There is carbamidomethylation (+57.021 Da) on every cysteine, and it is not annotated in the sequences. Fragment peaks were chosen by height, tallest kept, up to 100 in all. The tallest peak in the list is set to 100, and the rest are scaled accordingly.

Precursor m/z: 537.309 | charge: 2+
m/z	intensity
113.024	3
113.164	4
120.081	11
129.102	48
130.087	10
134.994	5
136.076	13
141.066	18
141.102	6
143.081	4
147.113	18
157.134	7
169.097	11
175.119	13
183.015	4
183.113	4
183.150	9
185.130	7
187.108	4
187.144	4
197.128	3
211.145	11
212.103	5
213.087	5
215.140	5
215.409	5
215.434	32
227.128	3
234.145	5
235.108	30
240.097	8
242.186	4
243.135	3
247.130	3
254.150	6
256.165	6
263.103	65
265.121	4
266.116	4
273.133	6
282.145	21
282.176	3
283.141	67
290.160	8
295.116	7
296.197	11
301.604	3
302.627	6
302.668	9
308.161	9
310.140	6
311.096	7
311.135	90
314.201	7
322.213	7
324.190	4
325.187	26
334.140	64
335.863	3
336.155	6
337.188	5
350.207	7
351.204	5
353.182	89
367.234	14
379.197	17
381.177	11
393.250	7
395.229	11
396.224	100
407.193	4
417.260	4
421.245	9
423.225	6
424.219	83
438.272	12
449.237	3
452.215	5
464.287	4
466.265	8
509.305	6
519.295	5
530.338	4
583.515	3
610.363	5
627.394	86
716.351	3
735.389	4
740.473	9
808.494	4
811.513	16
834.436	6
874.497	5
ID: DFALPLKNR
How sure: confident, 99%
Other contenders: none in contention
Mods: none
Theoretical neutral mass: 1072.6029 Da
Protein: Uncharacterized protein (BRADI_1g25430v3, A0A2K2DL14)
Residues: 149-157
Precursor neutral mass: 1072.603 Da
Order not shown by the fragments: D1-F2, K7-N8
Annotated peaks:
120.081	immonium F
175.119	y1
235.108	a2
263.103	b2
314.201	y5^2
334.140	b3
417.260	y3
530.338	y4
610.363	y5-NH3
627.394	y5
740.473	y6
811.513	y7

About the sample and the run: This sample is of Brachypodium distachyon origin. The sample: material: leaf; health: healthy; extract: co-immunoprecipitation eluate, in-gel trypsin digest. Cleaved with trypsin. MS/MS on Q Exactive HF, fragmentation by HCD.